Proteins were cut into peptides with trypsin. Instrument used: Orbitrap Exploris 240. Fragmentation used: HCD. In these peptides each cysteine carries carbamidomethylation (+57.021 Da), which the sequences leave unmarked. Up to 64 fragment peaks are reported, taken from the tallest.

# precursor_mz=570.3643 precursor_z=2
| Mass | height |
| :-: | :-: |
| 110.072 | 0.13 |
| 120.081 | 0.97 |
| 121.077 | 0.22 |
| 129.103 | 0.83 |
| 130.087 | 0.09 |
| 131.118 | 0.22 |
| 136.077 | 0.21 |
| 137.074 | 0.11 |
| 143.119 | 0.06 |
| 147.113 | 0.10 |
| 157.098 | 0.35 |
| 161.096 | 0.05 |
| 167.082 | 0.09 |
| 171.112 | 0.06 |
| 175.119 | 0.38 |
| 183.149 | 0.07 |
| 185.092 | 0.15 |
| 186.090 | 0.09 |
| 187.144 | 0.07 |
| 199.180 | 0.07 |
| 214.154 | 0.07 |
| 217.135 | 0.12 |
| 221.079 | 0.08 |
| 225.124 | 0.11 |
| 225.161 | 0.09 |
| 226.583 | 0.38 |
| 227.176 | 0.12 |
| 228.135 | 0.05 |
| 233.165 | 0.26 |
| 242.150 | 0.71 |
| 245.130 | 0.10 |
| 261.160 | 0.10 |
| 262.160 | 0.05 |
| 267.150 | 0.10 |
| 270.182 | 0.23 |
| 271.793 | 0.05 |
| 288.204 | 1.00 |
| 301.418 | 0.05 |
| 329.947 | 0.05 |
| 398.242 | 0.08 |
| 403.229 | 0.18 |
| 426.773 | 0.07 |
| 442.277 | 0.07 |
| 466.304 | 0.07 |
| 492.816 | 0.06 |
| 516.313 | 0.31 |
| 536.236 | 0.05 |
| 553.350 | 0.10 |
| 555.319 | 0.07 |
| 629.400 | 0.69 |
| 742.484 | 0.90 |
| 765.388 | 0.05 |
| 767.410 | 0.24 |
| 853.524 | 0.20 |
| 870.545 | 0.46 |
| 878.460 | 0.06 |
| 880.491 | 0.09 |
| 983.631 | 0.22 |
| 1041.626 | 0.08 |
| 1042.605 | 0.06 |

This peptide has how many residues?
The peptide is 10 residues long.

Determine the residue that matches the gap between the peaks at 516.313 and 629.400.
The gap is 113.087, which matches leucine or isoleucine (L/I), residue mass 113.084.

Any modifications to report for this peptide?
Nope.

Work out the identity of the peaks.
y(1)+	175.119
y(2)+	288.204
y(3)+	403.229
y(4)+	516.313
y(5)+	629.400
y(6)+	742.484
y(7)+	870.545
y(8)+	983.631
b(2)+	157.098
b(3)+	270.182
b(4)+	398.242
y(7)-NH3+	853.524
y(7)-H2O++	426.773
a(2)+	129.103
int IL-CO	199.180
int LQ-CO	214.154
int IL	227.176
int LQ	242.150

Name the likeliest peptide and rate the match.
  GVLQILLDLR: 0.99

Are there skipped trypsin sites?
No missed sites.

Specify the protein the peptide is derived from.
Conserved oligomeric Golgi complex subunit 1 (COG1, Q9FFF3), residues 831 to 840; number of other genes with the same peptide: 4.